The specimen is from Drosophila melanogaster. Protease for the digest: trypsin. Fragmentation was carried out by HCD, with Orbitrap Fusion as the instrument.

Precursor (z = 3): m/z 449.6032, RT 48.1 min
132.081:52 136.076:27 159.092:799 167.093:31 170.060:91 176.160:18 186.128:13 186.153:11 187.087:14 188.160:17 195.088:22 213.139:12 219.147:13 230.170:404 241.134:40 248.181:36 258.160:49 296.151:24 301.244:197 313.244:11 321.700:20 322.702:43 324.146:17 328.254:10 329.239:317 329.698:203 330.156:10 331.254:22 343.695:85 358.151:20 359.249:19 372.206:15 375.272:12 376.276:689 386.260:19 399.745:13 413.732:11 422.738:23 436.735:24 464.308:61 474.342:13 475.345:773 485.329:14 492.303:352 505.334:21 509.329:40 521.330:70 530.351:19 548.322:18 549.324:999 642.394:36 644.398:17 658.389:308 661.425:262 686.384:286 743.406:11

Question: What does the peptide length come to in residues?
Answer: A total of 7 residues.

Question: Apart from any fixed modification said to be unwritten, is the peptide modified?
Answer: Yes. To report: a TMT 6/10/11-plex tag on the N-terminus and a TMT 6/10/11-plex tag on K7.

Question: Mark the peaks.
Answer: 549.32 is b3; 159.09 is W immonium; 475.35 is y2; 376.28 is y1; 230.17 is tag ion; 492.30 is b2; 329.24 is b1; 658.39 is a4; 686.38 is b4; 661.43 is y3; 301.24 is a1; 343.70 is b4++; 521.33 is a3; 464.31 is a2; 322.70 is y3-NH3++; 167.09 is int. GH-CO; 136.08 is Y immonium; 296.15 is int. HW-CO; 436.74 is b5++; 195.09 is int. GH; 358.15 is int. YGH; 359.25 is y1-NH3; 644.40 is y3-NH3; 324.15 is int. HW; 399.75 is y4++

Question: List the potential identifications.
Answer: [TMT6plex]-VYGHWVK[TMT6plex]
Conf.: confident
Other possibilities: n/a

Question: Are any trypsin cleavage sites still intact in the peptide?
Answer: None present.

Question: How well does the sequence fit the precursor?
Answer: The error is -2.6 ppm relative to the theoretical m/z of 449.6044.

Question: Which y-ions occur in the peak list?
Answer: y1, y2, y3 and y4.